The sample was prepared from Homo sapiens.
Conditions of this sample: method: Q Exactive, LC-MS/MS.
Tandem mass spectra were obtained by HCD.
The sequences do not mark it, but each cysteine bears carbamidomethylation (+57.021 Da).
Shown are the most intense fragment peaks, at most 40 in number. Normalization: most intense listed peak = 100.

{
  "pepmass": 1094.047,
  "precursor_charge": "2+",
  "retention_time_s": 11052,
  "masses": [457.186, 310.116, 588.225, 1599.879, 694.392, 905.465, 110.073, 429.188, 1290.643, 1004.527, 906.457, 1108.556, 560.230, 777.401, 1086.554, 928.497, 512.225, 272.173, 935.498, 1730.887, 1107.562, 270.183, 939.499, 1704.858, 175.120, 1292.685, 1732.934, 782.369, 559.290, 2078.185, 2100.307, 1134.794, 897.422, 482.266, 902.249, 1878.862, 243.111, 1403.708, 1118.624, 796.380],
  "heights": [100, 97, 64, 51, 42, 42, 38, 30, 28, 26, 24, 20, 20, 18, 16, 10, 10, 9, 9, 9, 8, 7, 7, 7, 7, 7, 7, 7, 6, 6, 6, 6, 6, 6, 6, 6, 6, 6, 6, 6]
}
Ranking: {"DGHFMPVLGFGTYAPPEVPR": "secure, 99%"}
Theoretical neutral mass: 2186.0619 Da
Matched intensity: 70%
Measured neutral mass: 2186.079 Da
Ions assigned: 110.07 is imm. H, 175.12 is y1+, 270.18 is VLG internal, 272.17 is y2+, 310.12 is b3+, 429.19 is a4+, 457.19 is b4+, 482.27 is y4-H2O+, 560.23 is a5+, 588.23 is b5+, 694.39 is y6+, 897.42 is b8+, 928.50 is y8+, 939.50 is y17++, 1086.55 is y10+, 1290.64 is y12+, 1403.71 is y13+, 1599.88 is y15+, 1730.89 is y16+